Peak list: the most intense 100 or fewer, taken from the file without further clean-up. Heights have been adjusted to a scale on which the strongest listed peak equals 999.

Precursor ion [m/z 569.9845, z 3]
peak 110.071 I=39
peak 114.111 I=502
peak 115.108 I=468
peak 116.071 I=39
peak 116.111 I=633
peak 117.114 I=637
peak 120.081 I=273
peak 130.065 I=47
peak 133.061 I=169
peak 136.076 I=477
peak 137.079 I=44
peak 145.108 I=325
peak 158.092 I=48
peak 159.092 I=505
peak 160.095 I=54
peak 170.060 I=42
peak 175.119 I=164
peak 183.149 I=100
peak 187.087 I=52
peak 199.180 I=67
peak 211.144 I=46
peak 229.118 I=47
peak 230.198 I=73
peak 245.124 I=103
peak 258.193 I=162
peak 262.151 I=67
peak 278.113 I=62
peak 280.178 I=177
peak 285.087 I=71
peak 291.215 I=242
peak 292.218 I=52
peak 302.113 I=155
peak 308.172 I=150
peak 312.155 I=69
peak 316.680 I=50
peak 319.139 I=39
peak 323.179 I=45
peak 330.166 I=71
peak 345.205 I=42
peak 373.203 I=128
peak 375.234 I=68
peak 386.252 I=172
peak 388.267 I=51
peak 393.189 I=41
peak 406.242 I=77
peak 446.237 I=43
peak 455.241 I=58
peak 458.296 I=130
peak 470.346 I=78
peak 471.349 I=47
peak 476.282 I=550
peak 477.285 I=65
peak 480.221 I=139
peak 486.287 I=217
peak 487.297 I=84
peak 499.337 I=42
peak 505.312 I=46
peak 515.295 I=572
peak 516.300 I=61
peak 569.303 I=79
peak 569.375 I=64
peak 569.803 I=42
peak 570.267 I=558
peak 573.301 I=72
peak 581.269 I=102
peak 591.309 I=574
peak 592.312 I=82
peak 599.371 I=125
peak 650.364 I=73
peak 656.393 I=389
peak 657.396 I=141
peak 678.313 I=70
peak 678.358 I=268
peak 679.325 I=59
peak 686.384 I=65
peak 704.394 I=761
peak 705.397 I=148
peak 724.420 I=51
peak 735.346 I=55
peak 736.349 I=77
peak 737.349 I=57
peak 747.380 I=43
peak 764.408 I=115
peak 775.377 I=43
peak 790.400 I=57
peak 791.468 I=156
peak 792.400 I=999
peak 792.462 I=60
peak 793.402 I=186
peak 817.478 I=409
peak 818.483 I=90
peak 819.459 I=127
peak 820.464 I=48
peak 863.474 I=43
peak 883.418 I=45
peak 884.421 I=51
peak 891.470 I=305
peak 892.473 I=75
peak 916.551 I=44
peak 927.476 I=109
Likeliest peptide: [iTRAQ4plex]-IQEYNVLLDTLSR (0.99)
Chemical formula: C73[13C]3H126N19[15N]O24 | Mass error: -0.5 ppm | Bonds covered: 12 of 12 | Protein match: Alpha-2-macroglobulin receptor-associated protein (Lrpap1, P55302) | Protein positions: 186-198 | Observed mass: 1706.932 Da
Peaks accounted for: 114.111 tag reporter, 115.108 tag reporter, 116.111 tag reporter, 117.114 tag reporter, 136.076 imm Y, 137.079 imm Y 13C, 145.108 whole tag, 158.092 y1-NH3, 175.119 y1, 229.118 internal-LD, 230.198 a1, 245.124 y2-NH3, 258.193 b1, 262.151 y2, 278.113 internal-YN, 312.155 internal-LDT-H2O, 330.166 internal-LDT, 375.234 y3, 386.252 b2, 476.282 y4, 477.285 y4 13C, 487.297 a3, 515.295 b3, 516.300 b3 13C, 573.301 y5-H2O, 591.309 y5, 592.312 y5 13C, 650.364 a4, 678.358 b4, 686.384 y6-H2O, 704.394 y6, 705.397 y6 13C, 764.408 a5, 775.377 b5-NH3, 792.400 b5, 793.402 b5 13C, 817.478 y7, 818.483 y7 13C, 863.474 a6, 891.470 b6, 892.473 b6 13C, 916.551 y8

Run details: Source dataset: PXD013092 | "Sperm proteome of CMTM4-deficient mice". Biological source: Mus musculus. The sample: material: sperm; itraq mix: Cmtm4 knockout and wild type. Digestion: trypsin. The mass spectrometer was Q Exactive.